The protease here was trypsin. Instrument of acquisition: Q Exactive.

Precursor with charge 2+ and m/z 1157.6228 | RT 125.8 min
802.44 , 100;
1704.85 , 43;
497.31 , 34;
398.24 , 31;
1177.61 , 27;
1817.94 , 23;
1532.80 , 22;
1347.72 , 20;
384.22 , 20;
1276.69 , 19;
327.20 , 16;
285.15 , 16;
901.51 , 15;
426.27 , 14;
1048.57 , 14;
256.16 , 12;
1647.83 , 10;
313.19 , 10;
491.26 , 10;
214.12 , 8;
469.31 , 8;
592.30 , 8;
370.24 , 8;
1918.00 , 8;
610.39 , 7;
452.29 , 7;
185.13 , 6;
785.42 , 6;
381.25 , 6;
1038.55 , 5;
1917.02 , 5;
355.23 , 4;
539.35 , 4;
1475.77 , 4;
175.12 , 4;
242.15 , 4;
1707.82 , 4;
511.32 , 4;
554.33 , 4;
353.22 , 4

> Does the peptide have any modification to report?
No, nothing to report.

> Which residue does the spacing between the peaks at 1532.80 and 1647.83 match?
Gap 115.03: aspartate (D), residue mass 115.03.

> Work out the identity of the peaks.
m/z 175.12: y1 +R
m/z 491.26: y4 +SQT
m/z 592.30: y5 +T
m/z 802.44: y7 +PL
m/z 901.51: y8 +V
m/z 1048.57: y9 +F
m/z 1177.61: y10 +E
m/z 1276.69: y11 +V
m/z 1347.72: y12 +A
m/z 1475.77: y13 +Q
m/z 1532.80: y14 +G
m/z 1647.83: y15 +D
m/z 1704.85: y16 +G
m/z 1817.94: y17 +L
m/z 185.13: b2 +AI
m/z 256.16: b3 +A
m/z 327.20: b4 +A
m/z 398.24: b5 +A
m/z 497.31: b6 +V
m/z 610.39: b7 +L
m/z 1038.55: b12
m/z 785.42: y7-NH3
m/z 370.24: a5
m/z 469.31: a6
m/z 214.12: int AAA
m/z 242.15: int AAV
m/z 313.19: int AAAV
m/z 355.23: int AAVL

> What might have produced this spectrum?
  AIAAAVLGDGQAVEFVPLTSQTR	secure, 99%

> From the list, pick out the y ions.
y1, y4, y5, y7, y8, y9, y10, y11, y12, y13, y14, y15, y16 and y17.

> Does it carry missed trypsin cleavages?
It has none.